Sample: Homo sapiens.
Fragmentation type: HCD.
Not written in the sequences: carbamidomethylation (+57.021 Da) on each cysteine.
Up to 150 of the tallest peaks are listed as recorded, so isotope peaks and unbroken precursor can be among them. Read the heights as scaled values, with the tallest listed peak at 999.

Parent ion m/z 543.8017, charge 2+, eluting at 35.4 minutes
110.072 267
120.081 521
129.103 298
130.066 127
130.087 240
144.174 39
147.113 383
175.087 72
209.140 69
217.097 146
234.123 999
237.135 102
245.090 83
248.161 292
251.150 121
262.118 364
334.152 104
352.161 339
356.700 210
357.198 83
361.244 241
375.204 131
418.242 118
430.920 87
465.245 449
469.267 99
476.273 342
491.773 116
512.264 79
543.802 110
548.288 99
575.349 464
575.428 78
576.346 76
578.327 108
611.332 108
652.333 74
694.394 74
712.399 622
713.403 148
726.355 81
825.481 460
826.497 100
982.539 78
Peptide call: NFLHVDITK (near certain, 99%)
Calculated monoisotopic mass: 1085.5869 Da | Precursor error: +1.7 ppm | Share of listed intensity explained: 83% | Bond coverage: 7 of 8 | Observed mass: 1085.589 Da
Assigned peaks:
147.113	y1
248.161	y2
361.244	y3
476.273	y4
575.349	y5
712.399	y6
356.700	y6(2+)
825.481	y7
262.118	b2
375.204	b3
512.264	b4
611.332	b5
726.355	b6
129.103	y1-18
130.087	y1-17
694.394	y6-18
245.090	b2-17
234.123	a2
543.802	prec(2+)
209.140	internal-HV-28
237.135	internal-HV
251.150	internal-LH
352.161	internal-HVD
465.245	internal-LHVD
110.072	H immonium
120.081	F immonium
713.403	y6 13C